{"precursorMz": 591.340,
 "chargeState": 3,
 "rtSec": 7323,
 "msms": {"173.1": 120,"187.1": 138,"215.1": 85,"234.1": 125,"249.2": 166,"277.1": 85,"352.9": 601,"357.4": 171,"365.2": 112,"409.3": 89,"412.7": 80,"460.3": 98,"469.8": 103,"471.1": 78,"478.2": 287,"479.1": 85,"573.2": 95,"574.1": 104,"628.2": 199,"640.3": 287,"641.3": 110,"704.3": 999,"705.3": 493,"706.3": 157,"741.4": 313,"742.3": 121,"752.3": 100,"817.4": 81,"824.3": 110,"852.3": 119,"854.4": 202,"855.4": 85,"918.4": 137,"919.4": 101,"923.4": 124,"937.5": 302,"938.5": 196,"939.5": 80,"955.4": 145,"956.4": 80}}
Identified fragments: 234.1 y2 +SK, 460.3 y4 +LL, 704.3 y6 +PM[Oxidation], 352.9 y6++, 817.4 y7 +L, 409.3 y7++, 918.4 y8 +T, 573.2 y10++ +II, 215.1 b2 +LT, 628.2 b5 +EHF, 741.4 b6 +I, 854.4 b7 +I, 955.4 b8 +T, 478.2 b8++, 937.5 b8-H2O, 187.1 a2, 705.3 y6 iso1, 742.3 b6 iso1, 855.4 b7 iso1, 919.4 y8 iso1, 938.5 b8-H2O iso1, 956.4 b8 iso1
Possible identities:
1) LTEHFIITLPM[Oxidation]LLSK (prob. 99%)
Modified residues: oxidation on M11 | Formula: C83H138N18O22S | Intensity explained: 69% | Bonds covered: 8 of 14 | From protein: Cohesin subunit SA-1 (Stag1, Q9D3E6) | Residues: 567-581 | Taxon: Mus musculus | Neutral mass: 1770.998 Da

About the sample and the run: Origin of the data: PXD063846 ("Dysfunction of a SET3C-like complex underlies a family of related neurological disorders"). Sample from Mus musculus. Conditions of this sample: material: cells; treatment: bait: wild-type EGFP-ANKRD11. The protein sample was treated with trypsin for digestion. Fragmented by HCD. MS2 resolution: low (0.5 m/z tolerance).